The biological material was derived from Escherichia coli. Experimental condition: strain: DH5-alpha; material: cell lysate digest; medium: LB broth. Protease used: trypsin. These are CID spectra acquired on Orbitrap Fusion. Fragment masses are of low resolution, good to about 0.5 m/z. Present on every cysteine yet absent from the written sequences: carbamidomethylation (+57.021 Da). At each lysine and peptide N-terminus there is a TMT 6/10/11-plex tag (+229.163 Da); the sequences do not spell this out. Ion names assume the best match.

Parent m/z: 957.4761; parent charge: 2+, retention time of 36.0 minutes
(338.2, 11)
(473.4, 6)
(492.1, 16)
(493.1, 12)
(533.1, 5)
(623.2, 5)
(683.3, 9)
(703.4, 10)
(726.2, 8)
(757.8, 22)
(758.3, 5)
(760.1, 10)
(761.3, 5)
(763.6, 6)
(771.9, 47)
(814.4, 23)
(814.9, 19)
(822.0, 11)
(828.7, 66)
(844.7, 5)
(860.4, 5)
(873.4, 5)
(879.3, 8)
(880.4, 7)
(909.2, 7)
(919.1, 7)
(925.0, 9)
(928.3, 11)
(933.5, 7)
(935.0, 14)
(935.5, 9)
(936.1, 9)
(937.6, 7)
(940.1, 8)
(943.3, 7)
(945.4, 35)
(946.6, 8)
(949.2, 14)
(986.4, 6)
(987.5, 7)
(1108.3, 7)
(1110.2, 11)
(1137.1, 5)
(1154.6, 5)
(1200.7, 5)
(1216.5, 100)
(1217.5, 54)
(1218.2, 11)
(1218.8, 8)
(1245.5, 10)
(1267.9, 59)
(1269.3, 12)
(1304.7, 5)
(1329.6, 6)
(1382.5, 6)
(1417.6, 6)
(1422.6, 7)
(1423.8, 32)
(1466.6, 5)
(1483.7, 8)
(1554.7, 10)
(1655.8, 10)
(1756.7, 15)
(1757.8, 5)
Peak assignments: y4 492.1 | y8 822.0 | b3 533.1 | b5 760.1 | b12 1422.6 | y11-NH3 1137.1 | a6 879.3 | precursor-NH3^2 949.2 | b5 13C 761.3
Top hit: MATLNFNATGGDGYPR
Confidence in the match: highly likely
Alternatives: -
Calculated mass: 1912.9304 Da
Error: +3.8 ppm
Share of listed intensity explained: 9%
Precursor neutral mass: 1912.938 Da
Order not fixed by the main ion series: M1-T3, L4-N5, F6-A8, T9-D12, G13-R16